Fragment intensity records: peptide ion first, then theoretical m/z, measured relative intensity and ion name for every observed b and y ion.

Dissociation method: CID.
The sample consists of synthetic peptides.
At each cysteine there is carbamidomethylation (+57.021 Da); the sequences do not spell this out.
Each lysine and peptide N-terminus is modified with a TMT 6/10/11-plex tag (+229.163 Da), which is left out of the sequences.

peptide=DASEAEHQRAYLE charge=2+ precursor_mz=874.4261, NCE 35
345.197=29 b1
416.234=9 b2
485.227=3 b7^2+
503.266=10 b3
549.257=9 b8^2+
558.775=2 y9^2+
623.297=5 y10^2+
627.307=26 b9^2+
632.309=43 b4
651.346=14 y5
662.826=29 b10^2+
666.813=7 y11^2+
702.331=9 y12^2+
703.346=16 b5
744.357=76 b11^2+
779.405=24 y6
800.899=100 b12^2+
832.389=57 b6
916.464=50 y7
969.448=16 b7
1045.506=12 y8
1097.506=10 b8
1116.543=36 y9
1245.586=5 y10
1332.618=12 y11
1403.655=29 y12

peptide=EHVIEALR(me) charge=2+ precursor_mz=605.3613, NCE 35
189.135=22 y1
302.219=3 y2
354.716=18 b4^2+
359.213=46 b1
373.256=59 y3
419.237=63 b5^2+
426.259=8 y7^2+
454.756=100 b6^2+
496.272=52 b2
502.298=16 y4
511.298=4 b7^2+
595.340=52 b3
615.382=35 y5
708.424=32 b4
714.451=36 y6
837.467=74 b5
851.510=92 y7
908.504=54 b6
1021.588=51 b7

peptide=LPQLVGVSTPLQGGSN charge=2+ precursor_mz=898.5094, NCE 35
334.136=3 y4
343.254=7 b1
462.194=5 y5
568.366=6 b3
672.331=69 y7
681.450=9 b4
773.379=21 y8
780.518=66 b5
837.540=7 b6
860.411=65 y9
936.608=100 b7
959.479=5 y10
1016.501=53 y11
1023.640=25 b8
1115.569=7 y12
1124.688=81 b9
1228.653=5 y13
1334.824=9 b11
1453.765=10 y15
1462.883=12 b12
1519.905=1 b13

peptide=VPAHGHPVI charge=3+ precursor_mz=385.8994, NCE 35
132.102=7 y1
231.170=1 y2
317.697=6 b4^2+
328.223=17 y3
329.239=5 b1
330.185=3 y6^2+
414.230=63 y8^2+
463.264=7 b7^2+
497.328=6 b3
512.798=100 b8^2+
522.303=8 y5
634.387=1 b4
659.362=1 y6
691.409=3 b5

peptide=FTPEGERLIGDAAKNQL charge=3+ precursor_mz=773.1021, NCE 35
377.239=5 b1
478.286=8 b2
523.296=3 y8^2+
575.339=1 b3
580.319=2 b8^2+
636.380=2 y10^2+
665.372=4 b10^2+
704.382=15 b4
714.430=13 y11^2+
722.885=100 b11^2+
731.461=5 y4
758.404=4 b12^2+
761.403=3 b5
793.922=2 b13^2+
802.498=4 y5
807.462=25 y13^2+
871.984=2 y14^2+
873.536=46 y6
890.446=8 b6
920.510=18 y15^2+
971.034=6 y16^2+
972.551=4 b14^2+
988.562=6 y7
1029.573=5 b15^2+
1045.584=12 y8
1046.547=6 b7
1158.668=2 y9
1159.631=2 b8
1271.752=2 y10
1272.715=3 b9
1444.763=1 b11

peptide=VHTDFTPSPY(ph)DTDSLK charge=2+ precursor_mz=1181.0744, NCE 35
329.239=1 b1
376.276=19 y1
466.298=14 b2
489.360=7 y2
557.790=1 b8^2+
567.345=11 b3
576.392=87 y3
606.317=1 b9^2+
682.372=100 b4
691.419=8 y4
716.334=1 y10^2+
785.345=2 b11^2+
792.466=61 y5
829.441=42 b5
835.869=2 b12^2+
893.382=2 b13^2+
907.493=7 y6
930.488=71 b6
936.898=2 b14^2+
948.429=2 y14^2+
993.440=2 b15^2+
1016.959=25 y15^2+
1027.541=8 b7
1114.573=47 b8
1150.523=25 y7
1211.626=1 b9
1247.576=45 y8
1334.608=29 y9
1431.661=99 y10
1454.656=4 b10
1532.708=16 y11
1569.682=33 b11
1670.730=3 b12
1679.777=38 y12
1785.757=39 b13
1794.804=5 y13
1872.789=2 b14
1895.851=7 y14
1985.873=6 b15

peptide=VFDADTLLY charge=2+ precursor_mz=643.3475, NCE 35
295.165=29 y2
878.446=18 b6
991.530=100 b7
1104.614=6 b8

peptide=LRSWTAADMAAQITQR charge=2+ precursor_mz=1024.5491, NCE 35
343.254=1 b1
404.225=2 y3
499.355=1 b2
517.309=3 y4
565.811=2 b8^2+
586.387=4 b3
631.332=3 b9^2+
645.368=4 y5
666.850=4 b10^2+
702.369=5 b11^2+
716.405=2 y6
766.398=21 b12^2+
772.467=9 b4
775.375=3 y14^2+
787.442=3 y7
822.940=5 b13^2+
853.426=7 y15^2+
873.514=4 b5
918.483=100 y8
937.493=7 b15^2+
944.552=3 b6
1033.510=10 y9
1104.547=1 y10
1130.616=70 b8
1175.584=6 y11
1261.656=2 b9
1276.631=6 y12
1332.693=2 b10
1403.730=4 b11
1462.711=4 y13
1531.789=7 b12
1549.743=10 y14
1644.873=2 b13
1745.921=1 b14
1873.979=7 b15

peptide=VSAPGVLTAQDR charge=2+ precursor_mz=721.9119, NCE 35
290.146=1 y2
329.239=30 b1
401.725=3 y7^2+
416.271=43 b2
418.204=2 y3
487.308=54 b3
489.242=4 y4
584.361=2 b4
590.289=8 y5
641.382=9 b5
703.373=12 y6
740.450=21 b6
802.442=2 y7
853.534=20 b7
859.463=6 y8
954.582=12 b8
956.516=100 y9
1025.619=8 b9
1027.553=22 y10
1114.585=79 y11
1153.678=4 b10
1268.705=41 b11

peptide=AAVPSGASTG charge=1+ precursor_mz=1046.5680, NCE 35
301.207=7 b1
372.244=35 b2
471.313=100 b3
568.366=2 b4
576.262=32 y7
655.398=9 b5
675.331=5 y8
712.419=14 b6
746.368=2 y9
783.456=24 b7
870.488=23 b8
971.536=40 b9

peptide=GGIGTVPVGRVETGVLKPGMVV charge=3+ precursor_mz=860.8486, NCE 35
344.213=18 b2
430.267=6 y6^2+
457.297=24 b3
502.269=35 y5
514.319=12 b4
562.343=29 b10^2+
615.366=41 b5
676.398=76 b12^2+
679.899=6 y11^2+
714.435=94 b6
726.922=18 b13^2+
729.434=6 y12^2+
755.433=47 b14^2+
804.967=29 b15^2+
807.484=12 y13^2+
811.488=18 b7
835.995=12 y14^2+
861.509=6 b16^2+
910.556=18 b8
934.055=65 y16^2+
967.577=6 b9
972.611=18 y7
983.590=18 y17^2+
1034.114=6 y18^2+
1040.138=100 b17^2+
1062.624=71 y19^2+
1071.680=6 y8
1119.166=6 y20^2+
1128.701=18 y9
1147.677=12 y21^2+
1229.749=29 y10
1358.792=6 y11
1457.860=6 y12
1722.011=6 b16

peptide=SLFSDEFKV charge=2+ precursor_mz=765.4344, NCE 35
317.202=16 b1
430.286=23 b2
475.344=14 y2
550.795=3 y7^2+
577.355=24 b3
607.337=6 y8^2+
622.413=29 y3
664.387=12 b4
706.895=100 b8^2+
779.414=72 b5
866.482=12 y5
908.456=24 b6
953.514=36 y6
1055.525=11 b7
1100.583=30 y7
1213.667=15 y8

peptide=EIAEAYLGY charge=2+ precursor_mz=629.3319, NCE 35
239.103=17 y2
352.187=29 y3
472.297=6 b2
515.250=17 y4
543.334=3 b3
586.287=14 y5
672.377=11 b4
743.414=31 b5
906.477=100 b6
1019.561=37 b7
1076.583=20 b8

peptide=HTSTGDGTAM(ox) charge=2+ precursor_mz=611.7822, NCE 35
237.090=20 y2
395.159=10 y4
493.741=30 b8^2+
529.259=100 b9^2+
555.309=10 b3
567.208=30 y6
656.357=10 b4
828.405=40 b6
986.474=40 b8
1057.511=60 b9